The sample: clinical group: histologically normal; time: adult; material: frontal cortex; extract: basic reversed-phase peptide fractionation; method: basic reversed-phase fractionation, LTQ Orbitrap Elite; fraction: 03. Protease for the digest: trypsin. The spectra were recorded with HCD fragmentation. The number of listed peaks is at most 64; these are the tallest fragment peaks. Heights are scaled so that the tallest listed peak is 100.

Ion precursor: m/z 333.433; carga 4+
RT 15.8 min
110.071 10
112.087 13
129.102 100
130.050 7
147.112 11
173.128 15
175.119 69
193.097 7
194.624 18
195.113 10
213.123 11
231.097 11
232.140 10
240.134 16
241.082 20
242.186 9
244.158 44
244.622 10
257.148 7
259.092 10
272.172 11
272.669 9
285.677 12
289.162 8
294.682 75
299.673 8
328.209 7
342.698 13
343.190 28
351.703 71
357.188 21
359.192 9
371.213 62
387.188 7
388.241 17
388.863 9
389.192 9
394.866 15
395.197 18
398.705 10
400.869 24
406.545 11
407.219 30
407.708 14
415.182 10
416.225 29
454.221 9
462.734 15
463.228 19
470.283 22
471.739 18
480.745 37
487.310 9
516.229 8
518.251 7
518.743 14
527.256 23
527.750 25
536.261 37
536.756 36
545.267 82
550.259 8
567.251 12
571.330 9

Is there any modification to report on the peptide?
No modifications to list.

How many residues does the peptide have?
It contains 11 residues.

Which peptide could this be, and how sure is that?
LKEEENTVGRR
Reliability: confident

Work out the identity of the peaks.
y_1 (175.12), y_3 (388.24), y_3++ (194.62), y_4 (487.31), y_4++ (244.16), y_5++ (294.68), y_6++ (351.70), y_7++ (416.23), y_8++ (480.75), y_9++ (545.27), y_10+++ (406.55), b_2 (242.19), y_3-NH3 (371.21), y_4-NH3 (470.28), y_5-NH3 (571.33), y_5-H2O++ (285.68), y_6-H2O++ (342.70), y_6-NH3++ (343.19), y_7-H2O++ (407.22), y_7-NH3++ (407.71), y_8-H2O++ (471.74), y_9-H2O++ (536.26), y_9-NH3++ (536.76), int. EE-CO (231.10), int. EE-H2O (241.08), int. EE (259.09), int. KEE (387.19), int. KEEE (516.23), R-NH3 immonium (112.09)

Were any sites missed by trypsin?
Cleavage was missed after K2 and R10, for a total of 2.